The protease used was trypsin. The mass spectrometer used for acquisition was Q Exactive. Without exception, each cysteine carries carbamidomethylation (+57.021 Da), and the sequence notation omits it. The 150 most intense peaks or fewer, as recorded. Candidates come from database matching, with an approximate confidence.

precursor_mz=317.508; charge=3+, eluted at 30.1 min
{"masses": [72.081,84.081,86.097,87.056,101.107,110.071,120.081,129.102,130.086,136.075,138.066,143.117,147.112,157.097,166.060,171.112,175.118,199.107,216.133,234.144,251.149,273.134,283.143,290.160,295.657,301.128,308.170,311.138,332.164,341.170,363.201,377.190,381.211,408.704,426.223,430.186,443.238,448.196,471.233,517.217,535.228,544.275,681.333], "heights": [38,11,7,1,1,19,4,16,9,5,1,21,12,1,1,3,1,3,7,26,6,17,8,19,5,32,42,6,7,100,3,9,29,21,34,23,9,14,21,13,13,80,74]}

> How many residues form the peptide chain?
The peptide has 8 residues.

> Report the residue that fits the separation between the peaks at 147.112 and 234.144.
The gap amounts to 87.032; the matching residue is serine (S) at residue mass 87.032.

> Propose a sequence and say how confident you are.
VGLHYFSK
Estimated confidence: high, 99%
Close rivals: none found

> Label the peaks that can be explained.
y1+ (147.112), y2+ (234.144), y3+ (381.211), y4+ (544.275), y5+ (681.333), y5++ (341.170), y7++ (426.223), b2+ (157.097), y1-NH3+ (130.086), y2-H2O+ (216.133), y3-H2O+ (363.201), y5-H2O++ (332.164), a2+ (129.102), GL-CO internal (143.117), GL internal (171.112), LH internal (251.149), HY-CO internal (273.134), YF-CO internal (283.143), HY internal (301.128), GLH internal (308.170), YF internal (311.138), HYF internal (448.196), GLHY internal (471.233), HYFS internal (535.228), immonium V (72.081), immonium K-NH3 (84.081), immonium L/I (86.097), immonium K (101.107), immonium H (110.071), immonium F (120.081), immonium Y (136.075)

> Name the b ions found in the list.
b2.

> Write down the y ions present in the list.
y1, y2, y3, y4, y5 and y7.

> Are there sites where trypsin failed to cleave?
No missed cleavages.